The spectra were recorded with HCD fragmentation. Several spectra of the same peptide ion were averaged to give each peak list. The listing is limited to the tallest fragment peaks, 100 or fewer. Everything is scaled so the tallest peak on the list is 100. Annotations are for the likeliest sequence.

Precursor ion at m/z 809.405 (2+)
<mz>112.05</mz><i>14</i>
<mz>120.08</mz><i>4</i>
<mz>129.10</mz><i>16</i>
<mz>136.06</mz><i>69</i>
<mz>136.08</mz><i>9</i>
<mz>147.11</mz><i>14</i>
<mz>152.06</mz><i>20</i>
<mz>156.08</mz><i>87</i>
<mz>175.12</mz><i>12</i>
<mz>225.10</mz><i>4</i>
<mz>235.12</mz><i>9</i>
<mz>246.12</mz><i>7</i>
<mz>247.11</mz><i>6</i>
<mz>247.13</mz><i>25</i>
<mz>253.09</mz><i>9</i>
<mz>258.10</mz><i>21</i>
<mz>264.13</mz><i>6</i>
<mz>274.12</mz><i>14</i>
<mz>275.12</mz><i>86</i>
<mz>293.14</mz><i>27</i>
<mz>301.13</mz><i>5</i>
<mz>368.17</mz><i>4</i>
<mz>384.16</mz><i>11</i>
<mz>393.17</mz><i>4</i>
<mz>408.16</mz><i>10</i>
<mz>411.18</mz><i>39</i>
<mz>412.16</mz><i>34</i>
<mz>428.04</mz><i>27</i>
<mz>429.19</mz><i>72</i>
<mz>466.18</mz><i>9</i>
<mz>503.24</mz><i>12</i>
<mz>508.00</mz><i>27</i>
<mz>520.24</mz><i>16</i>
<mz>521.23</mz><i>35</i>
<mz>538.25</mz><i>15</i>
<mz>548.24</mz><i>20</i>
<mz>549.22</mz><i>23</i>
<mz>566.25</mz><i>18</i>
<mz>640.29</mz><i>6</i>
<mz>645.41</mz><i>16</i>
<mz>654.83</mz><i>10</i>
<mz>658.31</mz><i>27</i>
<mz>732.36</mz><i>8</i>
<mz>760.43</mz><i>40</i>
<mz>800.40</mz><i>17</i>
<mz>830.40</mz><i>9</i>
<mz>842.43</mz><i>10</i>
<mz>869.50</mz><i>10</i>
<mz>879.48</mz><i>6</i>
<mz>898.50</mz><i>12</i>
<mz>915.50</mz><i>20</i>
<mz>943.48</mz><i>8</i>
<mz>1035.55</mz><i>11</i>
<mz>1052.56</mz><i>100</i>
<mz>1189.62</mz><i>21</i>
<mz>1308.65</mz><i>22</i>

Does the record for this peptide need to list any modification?
No, none to report.

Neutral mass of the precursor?
M = (m/z − 1.00728) × 2 = 1616.795 Da.

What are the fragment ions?
156.08 is y1, 293.14 is y2, 408.16 is y3, 658.31 is y5, 842.43 is y7, 1052.56 is y9, 1189.62 is y10, 429.19 is b3, 566.25 is b4, 275.12 is y2-H2O, 503.24 is y4-H2O, 640.29 is y5-H2O, 274.12 is b2-H2O, 411.18 is b3-H2O, 412.16 is b3-NH3, 548.24 is b4-H2O, 549.22 is b4-NH3, 830.40 is b7-NH3, 943.48 is b8-NH3, 1308.65 is b11-NH3, 654.83 is b11-NH3++, 264.13 is a2, 538.25 is a4, 800.40 is prec-H2O++, 225.10 is internal DH-CO, 235.12 is internal HP, 253.09 is internal DH, 301.13 is internal YH, 645.41 is internal PLAIHL, 136.08 is immonium Y

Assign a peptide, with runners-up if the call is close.
QYHHPLAIHLDHH
Conf.: 99%
Not ruled out: n/a

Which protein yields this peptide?
D-tagatose-1,6-bisphosphate aldolase subunit GatY (gatY, P0C8J6), residues 72 to 84.

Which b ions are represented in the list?
b3 and b4.

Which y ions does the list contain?
y1, y2, y3, y5, y7, y9 and y10.

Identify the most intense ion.
m/z 1052.56 is y9: the last 9 residues (PLAIHLDHH), charge 1+.